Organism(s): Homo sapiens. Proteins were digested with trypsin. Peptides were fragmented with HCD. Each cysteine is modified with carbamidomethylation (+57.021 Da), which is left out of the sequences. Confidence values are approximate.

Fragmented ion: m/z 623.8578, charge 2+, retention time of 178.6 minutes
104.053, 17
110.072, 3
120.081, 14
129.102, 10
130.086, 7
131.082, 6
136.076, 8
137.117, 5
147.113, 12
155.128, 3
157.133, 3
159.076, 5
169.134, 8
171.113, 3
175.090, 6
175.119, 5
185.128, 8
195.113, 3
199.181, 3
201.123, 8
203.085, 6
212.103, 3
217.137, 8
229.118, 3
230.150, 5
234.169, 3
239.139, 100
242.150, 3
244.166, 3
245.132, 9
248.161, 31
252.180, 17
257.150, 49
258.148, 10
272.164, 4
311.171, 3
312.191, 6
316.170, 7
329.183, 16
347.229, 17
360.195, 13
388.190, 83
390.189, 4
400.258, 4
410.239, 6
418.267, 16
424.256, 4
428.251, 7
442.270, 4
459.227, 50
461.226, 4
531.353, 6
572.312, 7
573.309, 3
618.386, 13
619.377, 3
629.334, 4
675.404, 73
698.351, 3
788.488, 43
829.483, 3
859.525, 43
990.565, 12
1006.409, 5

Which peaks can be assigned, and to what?
y1 (147.113), y2 (248.161), y3 (347.229), y4 (418.267), y5 (531.353), y6 (618.386), y7 (675.404), y8 (788.488), y9 (859.525), y10 (990.565), b2 (257.150), b3 (388.190), b4 (459.227), b5 (572.312), b6 (629.334), y1-H2O (129.102), y1-NH3 (130.086), y2-H2O (230.150), y4-H2O (400.258), b2-H2O (239.139), b7-H2O (698.351), a3 (360.195), int(AL-CO) (157.133), int(LG) (171.113), int(MA-CO) (175.090), int(AL) (185.128), int(SL) (201.123), int(MA) (203.085), int(LM-CO) (217.137), int(ALG) (242.150), int(LM) (245.132), int(LMA) (316.170), int(ALGS) (329.183), imm(M) (104.053)

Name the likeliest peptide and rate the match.
(ac)-TLMALGSLAVTK
Conf.: very high, 99%